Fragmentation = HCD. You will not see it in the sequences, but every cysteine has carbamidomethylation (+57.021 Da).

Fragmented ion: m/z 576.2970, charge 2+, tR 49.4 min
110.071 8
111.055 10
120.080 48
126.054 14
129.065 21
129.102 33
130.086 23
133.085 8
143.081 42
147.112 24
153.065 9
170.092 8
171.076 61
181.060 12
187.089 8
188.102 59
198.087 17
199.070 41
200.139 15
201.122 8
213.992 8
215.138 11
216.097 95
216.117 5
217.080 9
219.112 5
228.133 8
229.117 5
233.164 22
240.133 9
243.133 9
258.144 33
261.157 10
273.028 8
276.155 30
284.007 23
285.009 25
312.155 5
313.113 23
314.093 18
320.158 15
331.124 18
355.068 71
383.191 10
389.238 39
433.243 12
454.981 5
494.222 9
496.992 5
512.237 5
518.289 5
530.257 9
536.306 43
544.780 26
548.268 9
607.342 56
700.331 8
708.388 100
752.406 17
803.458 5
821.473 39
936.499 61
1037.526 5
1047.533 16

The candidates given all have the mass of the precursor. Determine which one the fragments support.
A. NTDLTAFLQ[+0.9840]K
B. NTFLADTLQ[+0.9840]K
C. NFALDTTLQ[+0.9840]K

NTDLTAFLQ[+0.9840]K, choice A.

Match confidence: very strong
Fragment assignments: 708.39 (y_6), 216.10 (b_2), 936.50 (y_8), 188.10 (a_2), 607.34 (y_5), 120.08 (imm F), 536.31 (y_4), 199.07 (b_2-NH3), 389.24 (y_3), 821.47 (y_7), 129.10 (y_1-H2O), 258.14 (y_2-H2O), 276.16 (y_2), 147.11 (y_1), 313.11 (b_3-H2O), 130.09 (y_1-NH3), 233.16 (internal FL-CO), 314.09 (b_3-NH3), 331.12 (b_3), 198.09 (b_2-H2O), 320.16 (internal TAF), 433.24 (internal LTAF), 215.14 (internal LT), 261.16 (internal FL), 217.08 (internal TD), 243.13 (internal LQ[+0.9840]), 201.12 (internal DL-CO), 219.11 (internal AF), 803.46 (y_7-H2O), 229.12 (internal DL)